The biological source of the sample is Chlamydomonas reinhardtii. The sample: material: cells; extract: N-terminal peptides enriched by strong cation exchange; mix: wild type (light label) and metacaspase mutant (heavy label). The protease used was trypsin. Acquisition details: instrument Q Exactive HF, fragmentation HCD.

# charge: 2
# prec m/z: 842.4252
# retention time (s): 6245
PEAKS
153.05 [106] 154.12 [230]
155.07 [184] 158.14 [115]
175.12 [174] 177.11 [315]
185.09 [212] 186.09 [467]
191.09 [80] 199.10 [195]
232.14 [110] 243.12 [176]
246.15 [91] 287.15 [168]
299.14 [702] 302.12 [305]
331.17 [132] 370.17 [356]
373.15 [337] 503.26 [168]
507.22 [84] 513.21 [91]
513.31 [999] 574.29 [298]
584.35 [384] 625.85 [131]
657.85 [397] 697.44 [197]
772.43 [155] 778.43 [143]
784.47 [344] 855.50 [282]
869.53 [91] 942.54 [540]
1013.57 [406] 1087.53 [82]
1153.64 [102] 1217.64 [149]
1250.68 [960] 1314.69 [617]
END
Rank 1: (ac)-AANAPGM(ox)ASASLAPGLAR, probability 99%
Chemical formula: C70H118N22O24S | Monoisotopic mass: 1682.8410 Da | Mass error: -3.1 ppm | Matched intensity: 74% | Taxon: Chlamydomonas reinhardtii | Order not fixed by the main ion series: A1-A2, G6-M7, P14-L16
Ions assigned:
m/z 175.12: y1
m/z 185.09: b2
m/z 186.09: int. AN
m/z 246.15: y2
m/z 299.14: b3
m/z 302.12: int. PGM(ox)
m/z 370.17: b4
m/z 373.15: int. APGM(ox)
m/z 507.22: b6-NH3
m/z 513.31: y5
m/z 584.35: y6
m/z 625.85: y14-CH4SO(2+)
m/z 657.85: y14(2+)
m/z 697.44: y7
m/z 784.47: y8
m/z 855.50: y9
m/z 942.54: y10
m/z 1013.57: y11
m/z 1153.64: y13-CH4SO
m/z 1217.64: y13
m/z 1250.68: y14-CH4SO
m/z 1314.69: y14